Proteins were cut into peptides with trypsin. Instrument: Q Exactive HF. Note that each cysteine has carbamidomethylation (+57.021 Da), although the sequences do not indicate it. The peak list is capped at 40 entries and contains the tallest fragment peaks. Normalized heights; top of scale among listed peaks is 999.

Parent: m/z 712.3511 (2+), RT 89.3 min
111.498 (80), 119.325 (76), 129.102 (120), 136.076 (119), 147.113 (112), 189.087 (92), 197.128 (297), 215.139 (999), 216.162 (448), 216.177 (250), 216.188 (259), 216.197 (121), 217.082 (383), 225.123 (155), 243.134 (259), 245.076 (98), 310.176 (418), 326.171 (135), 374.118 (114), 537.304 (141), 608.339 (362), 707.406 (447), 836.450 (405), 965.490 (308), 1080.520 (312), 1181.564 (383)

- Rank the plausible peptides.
  ELTDEEVANIYK
Match probability: 0.99

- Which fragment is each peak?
  129.102 is y1-H2O, 136.076 is immonium Y, 147.113 is y1, 189.087 is int(TD-CO), 215.139 is a2, 217.082 is int(TD), 225.123 is b2-H2O, 243.134 is b2, 245.076 is int(DE), 310.176 is y2, 326.171 is b3-H2O, 374.118 is int(DEE), 537.304 is y4, 608.339 is y5, 707.406 is y6, 836.450 is y7, 965.490 is y8, 1080.520 is y9, 1181.564 is y10

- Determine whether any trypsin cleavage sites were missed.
  It has none.